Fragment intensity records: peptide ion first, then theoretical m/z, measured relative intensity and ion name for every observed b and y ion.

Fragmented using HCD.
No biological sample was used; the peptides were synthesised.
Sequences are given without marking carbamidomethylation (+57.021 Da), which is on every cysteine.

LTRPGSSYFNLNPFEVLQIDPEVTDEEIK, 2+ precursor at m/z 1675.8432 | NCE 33
147.113 9 y1
260.197 14 y2
371.240 8 b3
518.282 20 y4
633.309 7 y5
734.357 21 y6
833.425 15 y7
1059.520 100 y9
1123.553 6 b10
1174.547 18 y10
1350.680 24 b12
1723.844 10 b15

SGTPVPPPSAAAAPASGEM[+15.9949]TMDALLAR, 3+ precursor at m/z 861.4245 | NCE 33
145.061 13 b2
175.119 100 y1
246.108 29 b3
246.156 45 y2
343.161 21 b4
359.240 41 y3
442.230 60 b5
472.324 25 y4
543.361 83 y5
658.388 48 y6
739.853 38 y14(2+)
789.429 43 y7
890.476 63 y8
891.457 33 b10
1022.496 19 y21(2+)
1037.512 35 y9
1071.022 39 y22(2+)
1104.568 48 b13
1310.608 25 y12
1416.712 25 b17
1478.698 44 y14

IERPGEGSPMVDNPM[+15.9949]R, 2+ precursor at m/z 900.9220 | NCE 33
175.119 25 y1
243.134 4 b2
399.235 30 b3
533.250 38 y4
682.352 12 b6
779.859 6 y14(2+)
826.405 9 b8
975.439 5 y8
1153.567 4 b11
1268.594 100 b12
1382.637 19 b13
1402.609 11 y13

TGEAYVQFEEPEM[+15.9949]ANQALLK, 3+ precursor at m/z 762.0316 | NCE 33
147.113 46 y1
159.076 16 b2
187.144 100 y3(2+)
260.197 22 y2
288.119 17 b3
359.156 20 b4
373.281 12 y3
444.318 6 y4
522.219 20 b5
565.797 49 y10(2+)
572.377 6 y5
621.288 14 b6
686.420 16 y6
749.346 10 b7
757.457 26 y7
896.415 9 b8
904.492 18 y8
1025.457 3 b9
1033.535 11 y9
1130.587 39 y10
1154.500 4 b10
1259.630 7 y11

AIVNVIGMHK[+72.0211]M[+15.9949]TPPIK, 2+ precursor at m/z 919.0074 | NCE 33
147.113 30 y1
185.128 55 b2
284.197 32 b3
357.250 17 y3
398.240 61 b4
454.302 100 y4
497.308 31 b5
614.315 15 y10(2+)
702.385 14 y6
902.502 28 y7
1039.560 16 y8
1227.622 25 y10
1340.707 23 y11

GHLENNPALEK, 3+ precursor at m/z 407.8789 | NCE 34
147.113 40 y1
195.088 100 b2
276.132 1 b5(2+)
276.155 29 y2
279.168 32 y5(2+)
308.172 56 b3
333.154 18 b6(2+)
389.239 35 y3
437.214 28 b4
460.277 39 y4
551.257 23 b5
557.329 43 y5
665.300 18 b6

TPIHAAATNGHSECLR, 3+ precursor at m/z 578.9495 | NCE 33
175.119 18 y1
199.108 30 b2
288.203 2 y2
312.192 10 b3
401.187 24 y6(2+)
429.698 13 y7(2+)
448.234 11 y3
449.251 15 b4
467.741 2 b10(2+)
486.719 10 y8(2+)
520.288 8 b5
536.270 5 b11(2+)
537.243 16 y9(2+)
572.762 18 y10(2+)
577.276 25 y4
591.325 6 b6
608.280 36 y11(2+)
643.799 68 y12(2+)
644.307 51 b13(2+)
662.362 7 b7
664.308 100 y5
712.328 81 y13(2+)
763.410 3 b8
768.870 17 y14(2+)
801.367 23 y6
817.397 3 y15(2+)
858.389 24 y7
877.453 2 b9
934.474 14 b10
972.432 19 y8
1073.479 15 y9
1144.516 17 y10
1215.553 27 y11
1286.591 18 y12
1287.608 10 b13

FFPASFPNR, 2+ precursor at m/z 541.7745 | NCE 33
175.119 28 y1
267.145 100 y4(2+)
295.144 22 b2
386.215 7 y3
394.706 18 y7(2+)
533.283 6 y4
620.315 31 y5
691.352 20 y6
788.405 36 y7

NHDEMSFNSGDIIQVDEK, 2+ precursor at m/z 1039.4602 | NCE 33
147.113 23 y1
252.109 100 b2
276.155 42 y2
367.136 39 b3
391.182 47 y3
490.251 43 y4
496.179 58 b4
618.309 46 y5
627.219 25 b5
714.251 11 b6
731.393 36 y6
844.477 20 y7
861.320 9 b7
975.362 12 b8
1016.526 13 y9
1103.558 13 y10
1217.601 16 y11
1234.443 40 b11
1347.527 18 b12
1364.669 29 y12
1451.701 23 y13
1460.611 13 b13
1582.742 11 y14
1588.670 13 b14

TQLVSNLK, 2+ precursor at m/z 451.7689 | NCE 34
147.113 32 y1
230.114 91 b2
260.197 21 y2
280.674 3 y5(2+)
343.198 10 b3
374.240 16 y3
461.272 79 y4
560.340 62 y5
673.424 100 y6
801.483 2 y7

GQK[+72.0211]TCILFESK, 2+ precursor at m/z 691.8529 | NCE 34
147.113 100 y1
186.087 12 b2
234.145 39 y2
363.187 10 y3
386.203 12 b3
510.256 9 y4
623.340 8 y5

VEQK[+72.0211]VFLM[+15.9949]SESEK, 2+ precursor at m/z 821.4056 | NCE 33
147.113 37 y1
229.118 46 b2
276.155 5 y2
357.177 33 b3
363.187 24 y3
420.194 6 y7(2+)
532.278 1 b8(2+)
543.263 2 y9(2+)
557.293 35 b4
579.262 38 y5
643.321 1 y10(2+)
656.361 6 b5
707.350 28 y11(2+)
726.297 29 y6
748.353 2 b12(2+)
803.430 7 b6
839.382 39 y7
916.514 2 b7
986.450 100 y8
1085.518 71 y9
1285.634 28 y10
1413.693 8 y11
1495.698 1 b12